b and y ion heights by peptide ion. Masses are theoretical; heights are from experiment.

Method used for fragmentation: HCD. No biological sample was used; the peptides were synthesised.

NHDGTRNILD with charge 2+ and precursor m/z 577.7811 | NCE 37
- 134.045=36 = y(1)
- 247.129=16 = y(2)
- 252.109=84 = b(2)
- 341.157=16 = b(6)++
- 398.178=37 = b(7)++
- 454.720=26 = b(8)++
- 520.760=28 = y(9)++
- 788.426=89 = y(7)
- 795.349=14 = b(7)
- 903.453=100 = y(8)

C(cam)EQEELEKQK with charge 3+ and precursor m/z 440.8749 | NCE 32
- 147.113=56 = y(1)
- 202.137=3 = y(3)++
- 266.658=6 = y(4)++
- 275.171=51 = y(2)
- 290.081=58 = b(2)
- 323.200=35 = y(5)++
- 387.721=12 = y(6)++
- 403.266=68 = y(3)
- 418.139=53 = b(3)
- 452.243=19 = y(7)++
- 516.272=24 = y(8)++
- 532.309=100 = y(4)
- 547.182=50 = b(4)
- 580.793=17 = y(9)++
- 645.393=68 = y(5)
- 676.224=24 = b(5)
- 774.436=26 = y(6)
- 789.308=3 = b(6)
- 903.478=22 = y(7)
- 1046.446=1 = b(8)

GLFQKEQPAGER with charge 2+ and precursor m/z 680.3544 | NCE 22
- 171.113=6 = b(2)
- 175.119=20 = y(1)
- 304.162=2 = y(2)
- 318.181=22 = b(3)
- 361.183=10 = y(3)
- 432.220=3 = y(4)
- 446.240=22 = b(4)
- 457.738=11 = y(8)++
- 521.767=33 = y(9)++
- 529.273=74 = y(5)
- 574.335=15 = b(5)
- 595.302=100 = y(10)++
- 651.844=7 = y(11)++
- 657.331=49 = y(6)
- 703.377=32 = b(6)
- 786.374=75 = y(7)
- 831.436=39 = b(7)
- 914.469=39 = y(8)
- 928.489=2 = b(8)
- 999.526=5 = b(9)
- 1042.528=17 = y(9)
- 1185.590=9 = b(11)
- 1189.596=3 = y(10)